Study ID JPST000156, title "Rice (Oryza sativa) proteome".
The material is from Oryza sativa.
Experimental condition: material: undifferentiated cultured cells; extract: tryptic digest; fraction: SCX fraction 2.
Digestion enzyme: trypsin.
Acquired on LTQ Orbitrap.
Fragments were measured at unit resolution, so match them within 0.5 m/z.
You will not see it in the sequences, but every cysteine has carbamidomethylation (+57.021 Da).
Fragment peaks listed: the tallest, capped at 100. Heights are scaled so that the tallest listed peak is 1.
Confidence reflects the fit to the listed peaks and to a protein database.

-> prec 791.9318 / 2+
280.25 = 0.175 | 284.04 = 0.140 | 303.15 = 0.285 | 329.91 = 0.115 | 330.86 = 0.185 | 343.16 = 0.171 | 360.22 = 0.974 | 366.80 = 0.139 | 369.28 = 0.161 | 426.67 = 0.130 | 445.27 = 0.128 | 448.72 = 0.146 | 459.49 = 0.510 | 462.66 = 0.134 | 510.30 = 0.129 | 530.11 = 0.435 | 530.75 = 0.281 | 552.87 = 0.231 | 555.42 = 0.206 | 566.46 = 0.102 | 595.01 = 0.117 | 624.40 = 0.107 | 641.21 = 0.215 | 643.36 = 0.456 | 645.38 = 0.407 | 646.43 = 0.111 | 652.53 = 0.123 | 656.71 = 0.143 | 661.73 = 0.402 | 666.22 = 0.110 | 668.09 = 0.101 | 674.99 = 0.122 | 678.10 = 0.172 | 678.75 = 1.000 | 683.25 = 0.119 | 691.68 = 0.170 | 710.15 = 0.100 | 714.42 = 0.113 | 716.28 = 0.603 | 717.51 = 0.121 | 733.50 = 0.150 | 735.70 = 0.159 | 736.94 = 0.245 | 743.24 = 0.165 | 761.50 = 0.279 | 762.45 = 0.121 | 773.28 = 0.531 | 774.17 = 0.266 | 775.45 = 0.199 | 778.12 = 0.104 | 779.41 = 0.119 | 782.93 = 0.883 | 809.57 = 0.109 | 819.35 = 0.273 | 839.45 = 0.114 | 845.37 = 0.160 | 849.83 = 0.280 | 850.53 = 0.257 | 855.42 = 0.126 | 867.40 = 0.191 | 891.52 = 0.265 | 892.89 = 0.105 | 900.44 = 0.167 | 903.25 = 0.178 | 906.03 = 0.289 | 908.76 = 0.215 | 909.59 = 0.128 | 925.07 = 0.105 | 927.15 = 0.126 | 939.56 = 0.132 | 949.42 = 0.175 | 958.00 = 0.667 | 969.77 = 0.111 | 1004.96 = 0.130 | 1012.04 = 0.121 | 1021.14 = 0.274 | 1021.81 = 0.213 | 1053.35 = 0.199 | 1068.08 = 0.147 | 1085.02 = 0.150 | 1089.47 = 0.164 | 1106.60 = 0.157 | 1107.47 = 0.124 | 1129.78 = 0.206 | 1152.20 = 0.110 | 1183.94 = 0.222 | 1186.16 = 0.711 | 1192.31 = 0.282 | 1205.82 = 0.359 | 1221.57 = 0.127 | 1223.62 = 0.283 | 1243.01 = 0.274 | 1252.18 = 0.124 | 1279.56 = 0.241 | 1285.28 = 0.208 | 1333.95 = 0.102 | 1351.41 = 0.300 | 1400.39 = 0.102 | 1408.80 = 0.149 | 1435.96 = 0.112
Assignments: 303.15 is y3, 360.22 is y4, 459.49 is y5, 530.11 is y6, 645.38 is y7, 716.28 is y8, 900.44 is y10, 643.36 is y14 2+, 678.75 is y15 2+, 683.25 is b7, 867.40 is b9, 1223.62 is b13, 1408.80 is b16, 343.16 is y4-NH3, 280.25 is b3-H2O, 666.22 is b7-NH3, 779.41 is b8-NH3, 850.53 is b9-NH3, 1106.60 is b12-H2O, 369.28 is a4, 782.93 is precursor-H2O 2+, 646.43 is y7 M+1, 1107.47 is b12-H2O M+1
Candidate peptides:
1. LIAVGNDIAADAVGAGR (confidence 0.99)
Modifications: none
Chemical formula: C67H115N21O23
Calculated monoisotopic mass: 1581.8475 Da
Mass error: +1.0 ppm
Bond coverage: 10 of 16
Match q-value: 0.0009
Neutral mass: 1581.849 Da